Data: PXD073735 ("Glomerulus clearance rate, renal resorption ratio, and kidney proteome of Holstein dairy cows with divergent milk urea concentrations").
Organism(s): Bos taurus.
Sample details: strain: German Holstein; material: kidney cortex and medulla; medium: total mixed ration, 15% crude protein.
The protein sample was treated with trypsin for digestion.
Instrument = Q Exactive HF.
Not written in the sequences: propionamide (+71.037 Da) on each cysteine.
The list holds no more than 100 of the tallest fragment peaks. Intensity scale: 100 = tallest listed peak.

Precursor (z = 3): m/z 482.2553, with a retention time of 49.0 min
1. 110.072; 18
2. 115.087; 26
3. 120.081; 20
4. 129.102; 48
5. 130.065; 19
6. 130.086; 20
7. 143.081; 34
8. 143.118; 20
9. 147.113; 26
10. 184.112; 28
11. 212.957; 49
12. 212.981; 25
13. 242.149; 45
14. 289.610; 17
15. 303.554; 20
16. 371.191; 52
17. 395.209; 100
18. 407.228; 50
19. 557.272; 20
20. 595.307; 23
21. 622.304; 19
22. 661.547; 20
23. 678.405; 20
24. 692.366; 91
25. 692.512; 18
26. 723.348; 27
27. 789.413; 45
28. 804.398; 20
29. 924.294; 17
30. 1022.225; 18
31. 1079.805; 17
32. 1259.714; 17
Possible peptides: {"IQEWVPPSTPYK": "99%"}
Formula: C69H101N15O19; Calculated monoisotopic mass: 1443.7398 Da; Precursor mass error: +2.9 ppm; Bonds covered: 8 of 11; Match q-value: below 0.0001; Neutral mass: 1443.744 Da
Peak identities: 129.102 [y1-18], 130.086 [y1-17], 147.113 [y1], 242.149 [b2], 371.191 [b3], 395.209 [y7^2], 407.228 [y3], 557.272 [b4], 595.307 [y5], 692.366 [y6], 789.413 [y7]